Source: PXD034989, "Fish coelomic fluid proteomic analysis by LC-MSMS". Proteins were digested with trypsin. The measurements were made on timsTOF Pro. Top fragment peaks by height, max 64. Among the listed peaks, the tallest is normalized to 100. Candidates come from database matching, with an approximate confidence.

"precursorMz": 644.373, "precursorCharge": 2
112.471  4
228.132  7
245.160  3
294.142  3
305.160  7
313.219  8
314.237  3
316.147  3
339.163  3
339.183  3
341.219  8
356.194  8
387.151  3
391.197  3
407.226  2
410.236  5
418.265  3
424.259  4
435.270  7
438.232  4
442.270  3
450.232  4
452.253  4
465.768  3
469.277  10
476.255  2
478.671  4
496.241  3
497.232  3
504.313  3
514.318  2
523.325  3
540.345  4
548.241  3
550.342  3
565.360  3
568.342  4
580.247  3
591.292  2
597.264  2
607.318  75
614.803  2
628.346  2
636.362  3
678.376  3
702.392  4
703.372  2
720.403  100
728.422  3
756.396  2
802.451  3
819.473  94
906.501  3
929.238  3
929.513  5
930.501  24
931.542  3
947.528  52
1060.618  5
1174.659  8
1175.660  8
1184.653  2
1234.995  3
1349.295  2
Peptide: LGGLQVLGDLFR (0.70); alternatively LGGLQVLGDIFR (0.25)
Neutral mass: 1286.731 Da
Interpreted peaks, taking the likeliest candidate:
| m/z | ion |
|---|---|
| 228.13 | b3 |
| 305.16 | y2-NH3 |
| 341.22 | b4 |
| 356.19 | int. GGLQ |
| 410.24 | y7^2+ |
| 435.27 | y3 |
| 452.25 | b5-NH3 |
| 469.28 | b5 |
| 540.35 | a6 |
| 550.34 | b6-H2O |
| 568.34 | b6 |
| 607.32 | y5 |
| 702.39 | y6-H2O |
| 703.37 | y6-NH3 |
| 720.40 | y6 |
| 802.45 | y7-NH3 |
| 819.47 | y7 |
| 929.51 | y8-H2O |
| 930.50 | y8-NH3 |
| 947.53 | y8 |
| 1060.62 | y9 |
| 1174.66 | y11 |
| 1175.66 | y11 M+1 |